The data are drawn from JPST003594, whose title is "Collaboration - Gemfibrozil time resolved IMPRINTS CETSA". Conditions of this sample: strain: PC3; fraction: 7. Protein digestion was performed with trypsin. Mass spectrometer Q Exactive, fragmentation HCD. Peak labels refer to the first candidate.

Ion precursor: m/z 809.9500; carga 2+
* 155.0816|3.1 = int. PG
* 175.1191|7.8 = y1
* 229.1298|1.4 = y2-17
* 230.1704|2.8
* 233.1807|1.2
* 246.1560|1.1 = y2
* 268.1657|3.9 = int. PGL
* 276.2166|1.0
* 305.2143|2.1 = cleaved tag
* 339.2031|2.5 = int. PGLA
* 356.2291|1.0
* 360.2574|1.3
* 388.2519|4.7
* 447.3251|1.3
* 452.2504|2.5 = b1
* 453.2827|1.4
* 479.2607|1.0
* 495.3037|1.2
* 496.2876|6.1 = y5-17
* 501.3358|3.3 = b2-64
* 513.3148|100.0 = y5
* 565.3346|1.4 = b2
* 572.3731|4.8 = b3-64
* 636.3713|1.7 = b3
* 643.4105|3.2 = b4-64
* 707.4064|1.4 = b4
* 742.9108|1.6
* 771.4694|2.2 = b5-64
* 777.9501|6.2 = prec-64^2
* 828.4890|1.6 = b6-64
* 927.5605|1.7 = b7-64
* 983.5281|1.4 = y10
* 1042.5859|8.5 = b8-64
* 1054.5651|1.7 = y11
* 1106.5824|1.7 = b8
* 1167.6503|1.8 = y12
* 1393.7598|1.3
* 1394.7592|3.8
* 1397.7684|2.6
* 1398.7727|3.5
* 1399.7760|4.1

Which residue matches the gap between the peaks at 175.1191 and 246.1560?
The distance between the peaks is 71.0369, which fits the residue mass of alanine (A), 71.0371.

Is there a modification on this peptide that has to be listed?
Yes, as follows: a TMTpro tag on the N-terminus and oxidation on M1.

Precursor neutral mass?
Neutral mass = 2 × (m/z − 1.00728) = 1617.885 Da.

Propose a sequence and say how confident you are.
(+304.21)-M(+15.99)LAAQGVDPGLAR (prob. 0.99)

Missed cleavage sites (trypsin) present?
No missed cleavages.